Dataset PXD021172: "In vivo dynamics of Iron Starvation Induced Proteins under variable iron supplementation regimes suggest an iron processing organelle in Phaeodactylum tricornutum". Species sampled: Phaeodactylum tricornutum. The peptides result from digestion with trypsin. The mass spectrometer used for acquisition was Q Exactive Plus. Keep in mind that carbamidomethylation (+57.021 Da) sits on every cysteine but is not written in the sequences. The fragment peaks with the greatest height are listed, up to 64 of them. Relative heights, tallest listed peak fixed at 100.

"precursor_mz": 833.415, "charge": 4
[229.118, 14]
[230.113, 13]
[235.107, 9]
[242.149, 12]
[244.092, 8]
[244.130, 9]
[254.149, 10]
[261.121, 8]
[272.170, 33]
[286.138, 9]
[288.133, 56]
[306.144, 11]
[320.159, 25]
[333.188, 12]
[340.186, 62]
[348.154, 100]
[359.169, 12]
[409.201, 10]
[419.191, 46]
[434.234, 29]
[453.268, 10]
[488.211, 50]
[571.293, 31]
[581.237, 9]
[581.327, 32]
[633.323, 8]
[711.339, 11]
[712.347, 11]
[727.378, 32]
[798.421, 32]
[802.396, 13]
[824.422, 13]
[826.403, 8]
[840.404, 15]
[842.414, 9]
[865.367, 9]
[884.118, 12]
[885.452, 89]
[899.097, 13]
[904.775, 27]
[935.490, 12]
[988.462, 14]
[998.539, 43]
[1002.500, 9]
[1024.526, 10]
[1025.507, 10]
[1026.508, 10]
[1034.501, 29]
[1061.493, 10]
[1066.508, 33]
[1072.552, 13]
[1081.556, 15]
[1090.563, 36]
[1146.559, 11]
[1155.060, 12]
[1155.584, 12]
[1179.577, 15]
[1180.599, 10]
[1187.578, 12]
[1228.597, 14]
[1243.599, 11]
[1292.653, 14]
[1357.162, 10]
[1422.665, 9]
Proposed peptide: [Acetyl]-SAFASLPEILQPKEEDIQM[Oxidation]M[Oxidation]LSAGVHTGTR (confidence 90%)
Formula: C143H232N38O49S2
Matched intensity: 62%
Cleavages seen: 12 of 29
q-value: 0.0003
From protein: 40S ribosomal protein SA (PTTT1_LOCUS25062, A0A8J9T479)
Protein's organism: Phaeodactylum tricornutum
Precursor neutral mass: 3329.631 Da
Fragment matches: int. DI 229.118 | int. LQ 242.149 | int. FAS-H2O 288.133 | int. FAS 306.144 | a3 320.159 | y3 333.188 | int. LPE 340.186 | b3 348.154 | b4 419.191 | y4 434.234 | int. LPEI 453.268 | b5-H2O 488.211 | y5 571.293 | int. PEILQ 581.327 | y19+++ 711.339 | int. PKEEDI 712.347 | y7 727.378 | y8 798.421 | y9 885.452 | y24+++ 904.775 | y10 998.539 | y19-CH4SO++ 1034.501 | y19++ 1066.508 | y22++ 1243.599